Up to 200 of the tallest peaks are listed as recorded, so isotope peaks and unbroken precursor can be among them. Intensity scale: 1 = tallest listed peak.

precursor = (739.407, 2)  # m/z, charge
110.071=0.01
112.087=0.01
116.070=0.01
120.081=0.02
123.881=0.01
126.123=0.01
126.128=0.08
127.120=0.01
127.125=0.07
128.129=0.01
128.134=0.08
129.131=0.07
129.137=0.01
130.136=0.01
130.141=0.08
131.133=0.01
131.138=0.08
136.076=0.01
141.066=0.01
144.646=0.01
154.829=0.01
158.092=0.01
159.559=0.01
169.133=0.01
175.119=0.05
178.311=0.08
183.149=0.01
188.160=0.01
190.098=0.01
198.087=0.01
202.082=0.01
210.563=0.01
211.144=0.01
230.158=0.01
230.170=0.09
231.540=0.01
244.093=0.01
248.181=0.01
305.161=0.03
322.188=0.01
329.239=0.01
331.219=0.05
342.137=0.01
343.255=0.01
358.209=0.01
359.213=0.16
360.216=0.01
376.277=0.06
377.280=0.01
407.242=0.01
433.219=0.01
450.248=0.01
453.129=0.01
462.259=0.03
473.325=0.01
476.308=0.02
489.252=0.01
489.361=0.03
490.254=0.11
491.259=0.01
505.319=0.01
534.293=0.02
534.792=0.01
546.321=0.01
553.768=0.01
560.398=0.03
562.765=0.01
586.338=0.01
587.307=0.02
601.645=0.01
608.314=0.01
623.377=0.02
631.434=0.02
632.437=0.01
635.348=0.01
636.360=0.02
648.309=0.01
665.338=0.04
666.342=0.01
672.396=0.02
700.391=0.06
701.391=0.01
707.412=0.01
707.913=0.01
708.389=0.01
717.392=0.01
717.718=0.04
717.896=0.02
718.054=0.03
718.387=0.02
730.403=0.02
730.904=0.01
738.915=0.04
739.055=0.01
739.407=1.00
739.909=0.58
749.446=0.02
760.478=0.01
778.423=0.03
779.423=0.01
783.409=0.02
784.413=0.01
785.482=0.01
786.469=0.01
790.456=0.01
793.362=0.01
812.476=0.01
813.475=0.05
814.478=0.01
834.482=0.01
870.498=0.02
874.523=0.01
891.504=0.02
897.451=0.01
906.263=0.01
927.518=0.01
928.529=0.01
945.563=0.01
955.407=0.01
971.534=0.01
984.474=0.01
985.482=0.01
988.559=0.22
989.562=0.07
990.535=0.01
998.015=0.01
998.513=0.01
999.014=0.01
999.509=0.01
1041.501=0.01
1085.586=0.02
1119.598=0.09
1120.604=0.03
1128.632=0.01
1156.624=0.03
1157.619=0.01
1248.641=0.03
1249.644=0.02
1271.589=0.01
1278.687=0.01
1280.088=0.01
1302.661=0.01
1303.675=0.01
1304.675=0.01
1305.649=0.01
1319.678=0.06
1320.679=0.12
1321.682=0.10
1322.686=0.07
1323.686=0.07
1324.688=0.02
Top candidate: [TMT6plex]-EMPIIGGTGAFR
P(correct): 99%
Could also be: n/a
PTMs: a TMT 6/10/11-plex tag on the N-terminus
Intensity explained: 71%
Neutral mass: 1476.799 Da
What each peak is: 112.09 [imm(R-NH3)]; 120.08 [imm(F)]; 126.12 [reporter ion]; 126.13 [reporter ion]; 127.12 [reporter ion]; 127.13 [reporter ion]; 128.13 [reporter ion]; 128.13 [reporter ion]; 129.13 [reporter ion]; 129.14 [reporter ion]; 130.14 [reporter ion]; 130.14 [reporter ion]; 131.13 [reporter ion]; 131.14 [reporter ion]; 158.09 [y1-NH3]; 175.12 [y1]; 183.15 [internal PI-CO]; 211.14 [internal PI]; 230.17 [tag ion]; 305.16 [y2-NH3]; 322.19 [y2]; 331.22 [a1]; 359.21 [b1]; 360.22 [b1 13C]; 433.22 [y4-NH3]; 450.25 [y4]; 462.26 [a2]; 490.25 [b2]; 491.26 [b2 13C]; 587.31 [b3]; 608.31 [y6]; 648.31 [y7-NH3]; 665.34 [y7]; 666.34 [y7 13C]; 672.40 [a4]; 700.39 [b4]; 701.39 [b4 13C]; 730.40 [precursor-H2O^2]; 730.90 [precursor-H2O^2 13C]; 739.41 [precursor^2]; 739.91 [precursor^2 13C]; 778.42 [y8]; 779.42 [y8 13C]; 785.48 [a5]; 813.48 [b5]; 814.48 [b5 13C]; 870.50 [b6]; 891.50 [y9]; 927.52 [b7]; 928.53 [b7 13C]; 971.53 [y10-NH3]; 988.56 [y10]; 989.56 [y10 13C]; 1085.59 [b9]; 1119.60 [y11]; 1120.60 [y11 13C]; 1128.63 [a10]; 1156.62 [b10]; 1157.62 [b10 13C]

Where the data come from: The sample is from Arabidopsis thaliana. Recorded for this sample: strain: Col-4; material: seedlings; genotype: wild type; medium: half-strength Murashige and Skoog, 1% sucrose, agar; fraction: 5. Enzyme used for proteolysis: trypsin. Instrument: Orbitrap Fusion Lumos (fragmentation by HCD).